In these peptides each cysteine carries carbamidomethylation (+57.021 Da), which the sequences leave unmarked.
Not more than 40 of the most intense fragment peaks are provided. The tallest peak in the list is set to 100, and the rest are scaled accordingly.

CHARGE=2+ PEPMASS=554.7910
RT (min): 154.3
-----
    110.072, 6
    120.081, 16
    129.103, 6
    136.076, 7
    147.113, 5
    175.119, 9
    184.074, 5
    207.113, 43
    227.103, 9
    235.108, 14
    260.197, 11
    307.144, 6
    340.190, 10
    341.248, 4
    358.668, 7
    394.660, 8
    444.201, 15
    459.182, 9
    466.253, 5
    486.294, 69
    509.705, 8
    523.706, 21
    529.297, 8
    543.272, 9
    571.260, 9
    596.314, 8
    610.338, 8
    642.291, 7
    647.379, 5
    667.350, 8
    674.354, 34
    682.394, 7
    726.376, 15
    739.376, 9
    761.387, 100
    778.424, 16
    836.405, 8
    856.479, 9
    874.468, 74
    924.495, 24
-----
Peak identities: [(147.11, "y1"), (260.20, "y2"), (486.29, "y4"), (674.35, "y6"), (761.39, "y7"), (874.47, "y8"), (235.11, "b2"), (129.10, "y1-H2O"), (207.11, "a2"), (227.10, "int(PE)"), (340.19, "int(PEL)"), (120.08, "imm. F")]
Putative IDs:
1. SFLSGMPELK, 99%
Modified residues: none | Calculated monoisotopic mass: 1107.5634 Da | Precursor mass error: +3.6 ppm | Bond coverage: 6 of 9 | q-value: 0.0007 | Taxon: Toxoplasma gondii | Precursor neutral mass: 1107.567 Da | Stretches of unproven order: S1-F2, G5-M6, P7-E8

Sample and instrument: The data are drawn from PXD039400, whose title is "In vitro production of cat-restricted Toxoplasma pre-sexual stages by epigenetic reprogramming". The study's record names Homo sapiens and Toxoplasma gondii RH. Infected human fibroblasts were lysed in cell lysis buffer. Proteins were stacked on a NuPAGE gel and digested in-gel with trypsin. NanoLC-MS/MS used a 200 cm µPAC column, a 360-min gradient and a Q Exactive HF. Conditions of this sample: strain: RH AP2XII-1 mAID / AP2XI-2 mAID; material: infected human foreskin fibroblast cells; genotype: AP2XII-1 and AP2XI-2 conditional double knockdown (auxin-inducible degron); treatment: indole-3-acetic acid (AP2 depletion); time: 48 h; medium: DMEM with 10% fetal bovine serum. Proteolysis: trypsin. Measured on Q Exactive HF.